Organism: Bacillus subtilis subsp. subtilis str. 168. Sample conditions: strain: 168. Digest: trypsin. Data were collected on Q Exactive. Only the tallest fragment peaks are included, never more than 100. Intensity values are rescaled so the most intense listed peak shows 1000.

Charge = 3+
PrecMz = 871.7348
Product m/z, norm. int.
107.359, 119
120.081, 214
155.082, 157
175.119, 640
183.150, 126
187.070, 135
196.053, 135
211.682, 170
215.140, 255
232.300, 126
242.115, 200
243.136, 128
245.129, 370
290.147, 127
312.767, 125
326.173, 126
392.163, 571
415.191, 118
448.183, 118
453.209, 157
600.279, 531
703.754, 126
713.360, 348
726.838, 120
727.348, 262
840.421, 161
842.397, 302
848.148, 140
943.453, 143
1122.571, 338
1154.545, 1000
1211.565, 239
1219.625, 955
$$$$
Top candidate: LEGNFWDIGEGPSGPNTEIFYDR [secure, 99%]
Formula: C118H165N29O39
Precursor mass error: +0.2 ppm
Explained intensity: 55%
Bonds covered: 11 of 22
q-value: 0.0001
Protein match: Alanine--tRNA ligase (alaS, O34526)
Neutral mass: 2612.183 Da
Order taken from the database: L1-E2, G3-E10, G11-S13, P15-N16
Ion assignments:
imm(F): 120.081
int GP: 155.082
y1: 175.119
int EG: 187.070
a2: 215.140
int GPS: 242.115
b2: 243.136
y2: 290.147
int EGNF: 448.183
y3: 453.209
y4: 600.279
y5: 713.360
y13²⁺: 726.838
y6: 842.397
y7: 943.453
y9: 1154.545
y10: 1211.565